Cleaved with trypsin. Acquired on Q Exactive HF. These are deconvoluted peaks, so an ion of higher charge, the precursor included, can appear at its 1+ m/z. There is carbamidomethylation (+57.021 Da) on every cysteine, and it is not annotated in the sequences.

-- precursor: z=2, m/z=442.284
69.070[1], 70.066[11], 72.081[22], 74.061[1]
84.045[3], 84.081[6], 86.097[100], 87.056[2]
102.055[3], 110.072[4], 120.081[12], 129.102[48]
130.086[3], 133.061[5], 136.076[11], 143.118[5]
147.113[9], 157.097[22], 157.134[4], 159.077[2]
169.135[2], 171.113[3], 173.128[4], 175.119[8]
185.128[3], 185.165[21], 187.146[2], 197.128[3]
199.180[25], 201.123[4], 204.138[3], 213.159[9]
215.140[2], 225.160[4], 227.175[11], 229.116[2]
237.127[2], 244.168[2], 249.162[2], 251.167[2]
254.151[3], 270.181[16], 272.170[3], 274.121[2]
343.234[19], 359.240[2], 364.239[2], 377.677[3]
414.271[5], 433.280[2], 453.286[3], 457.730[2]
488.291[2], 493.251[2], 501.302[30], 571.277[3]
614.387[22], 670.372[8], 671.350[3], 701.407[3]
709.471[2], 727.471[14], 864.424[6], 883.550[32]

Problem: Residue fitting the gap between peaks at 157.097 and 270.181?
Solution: The gap is 113.084, which matches leucine or isoleucine (L/I), residue mass 113.084.

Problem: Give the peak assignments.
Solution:
m/z 147.113: y1 +K
m/z 343.234: y3 +PV
m/z 414.271: y4 +A
m/z 501.302: y5 +S
m/z 614.387: y6 +L
m/z 727.471: y7 +L
m/z 364.239: y7++
m/z 157.097: b2 +GV
m/z 270.181: b3 +L
m/z 130.086: y1-NH3
m/z 129.102: a2
m/z 433.280: precursor-H2O++
m/z 159.077: internal-SA
m/z 169.135: internal-PV-CO
m/z 173.128: internal-LS-CO
m/z 185.165: internal-VL-CO
m/z 197.128: internal-PV
m/z 199.180: internal-LL-CO
m/z 201.123: internal-LS
m/z 213.159: internal-VL
m/z 227.175: internal-LL
m/z 70.066: imm. P
m/z 72.081: imm. V
m/z 84.081: imm. K-NH3
m/z 86.097: imm. L/I

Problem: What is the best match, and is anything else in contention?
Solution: GVLLSAPVK (confidence 0.99)

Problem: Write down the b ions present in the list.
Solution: b2 and b3.